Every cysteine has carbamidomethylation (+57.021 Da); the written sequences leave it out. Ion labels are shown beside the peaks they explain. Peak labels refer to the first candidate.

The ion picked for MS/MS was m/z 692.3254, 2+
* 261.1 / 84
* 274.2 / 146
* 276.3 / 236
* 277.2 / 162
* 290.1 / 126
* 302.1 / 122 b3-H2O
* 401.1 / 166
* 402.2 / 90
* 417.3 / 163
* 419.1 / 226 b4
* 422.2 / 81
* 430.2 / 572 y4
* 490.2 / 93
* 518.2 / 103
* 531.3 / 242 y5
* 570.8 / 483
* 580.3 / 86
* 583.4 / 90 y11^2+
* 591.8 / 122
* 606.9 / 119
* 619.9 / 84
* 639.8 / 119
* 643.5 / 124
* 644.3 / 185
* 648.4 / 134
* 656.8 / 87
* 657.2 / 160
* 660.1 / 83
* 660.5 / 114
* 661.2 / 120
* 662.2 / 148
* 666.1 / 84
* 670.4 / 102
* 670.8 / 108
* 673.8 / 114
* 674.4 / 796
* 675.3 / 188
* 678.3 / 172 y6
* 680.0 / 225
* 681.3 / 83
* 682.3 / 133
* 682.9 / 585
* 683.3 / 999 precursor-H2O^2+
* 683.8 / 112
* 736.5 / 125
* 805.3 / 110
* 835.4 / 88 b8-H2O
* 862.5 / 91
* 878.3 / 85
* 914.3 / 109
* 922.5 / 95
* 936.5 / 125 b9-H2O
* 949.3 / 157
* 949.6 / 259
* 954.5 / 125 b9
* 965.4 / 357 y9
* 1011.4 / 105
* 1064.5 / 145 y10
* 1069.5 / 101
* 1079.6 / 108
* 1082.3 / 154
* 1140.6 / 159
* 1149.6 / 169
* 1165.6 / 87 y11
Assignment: SMTVSSIM(+15.99)TPADK
Assignment confidence: very strong, 99%
Modified residues: oxidation on M8 | Share of listed intensity explained: 30% | Protein match: CBS domain-containing protein (AB1Y20_004148, A0AB34J731) | Protein positions: 103-115 | Taxon: Prymnesium parvum | Order not fixed by the main ion series: S1-M2, S5-I7, P10-K13

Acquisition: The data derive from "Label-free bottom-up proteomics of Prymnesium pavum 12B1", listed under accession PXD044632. Species sampled: Prymnesium parvum. The proteins underwent trypsin digestion. MS instrument: Orbitrap Fusion | fragmentation: CID. MS2 resolution: low (0.5 m/z tolerance).